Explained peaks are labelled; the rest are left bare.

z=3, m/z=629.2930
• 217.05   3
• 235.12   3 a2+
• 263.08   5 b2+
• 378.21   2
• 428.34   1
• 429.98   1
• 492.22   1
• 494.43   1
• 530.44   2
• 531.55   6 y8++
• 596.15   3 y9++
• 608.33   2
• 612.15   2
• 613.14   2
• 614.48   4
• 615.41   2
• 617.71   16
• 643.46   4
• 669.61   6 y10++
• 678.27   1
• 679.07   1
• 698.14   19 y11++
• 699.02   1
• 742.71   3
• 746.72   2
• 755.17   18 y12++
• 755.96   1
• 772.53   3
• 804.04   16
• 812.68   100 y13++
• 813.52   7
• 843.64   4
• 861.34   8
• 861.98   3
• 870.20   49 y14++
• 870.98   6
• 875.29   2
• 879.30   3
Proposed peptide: FDDNGFEFYKESLFK - 0.99
Monoisotopic mass: 1884.8570 Da
Mass error: +0.1 ppm
Intensity explained: 67%
Backbone bonds with an ion: 7 of 14
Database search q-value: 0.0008
Source protein: Uncharacterized protein SAV1921 (SAV1921, Q99SW6)
Protein positions: 173-187
Taxon: Staphylococcus aureus
Neutral mass: 1884.857 Da

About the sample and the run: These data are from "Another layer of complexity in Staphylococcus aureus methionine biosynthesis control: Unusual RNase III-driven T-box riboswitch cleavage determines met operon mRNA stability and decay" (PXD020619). Source organism: Staphylococcus aureus subsp. aureus str. Newman. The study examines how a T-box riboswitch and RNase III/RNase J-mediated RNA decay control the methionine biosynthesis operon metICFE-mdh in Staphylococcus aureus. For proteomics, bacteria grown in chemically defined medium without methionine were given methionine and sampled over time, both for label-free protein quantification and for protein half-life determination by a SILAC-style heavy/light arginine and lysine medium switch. Conditions of this sample: strain: Newman; material: cells; medium: chemically defined medium without methionine; treatment: methionine addition after methionine deprivation; dose: 10 mM methionine. Proteins were proteolysed with trypsin. The fragment scans are low resolution (about ±0.5 m/z).